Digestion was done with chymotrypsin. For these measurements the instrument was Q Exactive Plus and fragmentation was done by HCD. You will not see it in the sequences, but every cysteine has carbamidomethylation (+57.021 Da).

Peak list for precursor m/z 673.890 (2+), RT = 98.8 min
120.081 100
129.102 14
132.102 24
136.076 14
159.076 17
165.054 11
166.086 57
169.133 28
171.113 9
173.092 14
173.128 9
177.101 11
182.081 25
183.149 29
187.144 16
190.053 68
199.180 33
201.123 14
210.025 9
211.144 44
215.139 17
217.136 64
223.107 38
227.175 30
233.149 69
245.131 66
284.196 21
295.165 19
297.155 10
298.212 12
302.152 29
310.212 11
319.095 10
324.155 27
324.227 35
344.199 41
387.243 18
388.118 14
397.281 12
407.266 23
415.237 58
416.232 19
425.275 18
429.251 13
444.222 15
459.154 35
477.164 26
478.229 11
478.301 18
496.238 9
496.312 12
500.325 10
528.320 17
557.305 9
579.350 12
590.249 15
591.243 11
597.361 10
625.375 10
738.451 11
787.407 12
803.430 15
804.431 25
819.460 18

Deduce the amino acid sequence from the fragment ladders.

Precursor record: m/z 673.890 | charge 2+ | neutral mass 1345.765 Da.

y series read C-terminus first; origin at water plus a proton (19.018):
y1 166.086: +147.068 = F
y2 223.107: +57.021 = G
y3 324.155: +101.048 = T
y5 496.238: +172.083 = possibly A + T (order not shown)
y(n) 819.460: +323.222 = a stretch that the mass alone does not identify
From the last y ion to the intact peptide (MH+): 527.31 = a stretch that the mass alone does not identify

For the b series, read from the N-terminus and start from a proton (1.007):
b2 245.131: +244.124 = possibly F + P, or L/I + M (order not shown)
b3 344.199: +99.068 = V
b4 415.237: +71.038 = A
b5 528.320: +113.083 = L/I
b6 625.375: +97.055 = P
b7 738.451: +113.076 = L/I

The complement of y 496.238 lies 113.09 from b 738.451: L/I

That gives <gap 244.124>VALPLL<gap 172.083>TGF; these steps do not settle the rest. Mass does not tell L from I, so L stands for either.

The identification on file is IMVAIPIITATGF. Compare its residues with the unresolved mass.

The gap of 244.124 is IM, calculated 244.125.
The gap of 172.083 is TA, calculated 172.085.
Calculated mass 1345.768 Da; observed 1345.765 Da.

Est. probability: 99%
Peak annotations: 120.081: imm F, 166.086: y1, 217.136: a2, 223.107: y2, 245.131: b2, 284.196: internal-VAI, 302.152: internal-MVA, 324.155: y3, 324.227: internal-IPI, 344.199: b3, 387.243: a4, 415.237: b4, 425.275: internal-PIIT, 478.229: y5-H2O, 496.238: y5, 496.312: internal-PIITA, 500.325: a5, 528.320: b5, 597.361: internal-PIITAT, 625.375: b6, 738.451: b7, 819.460: y8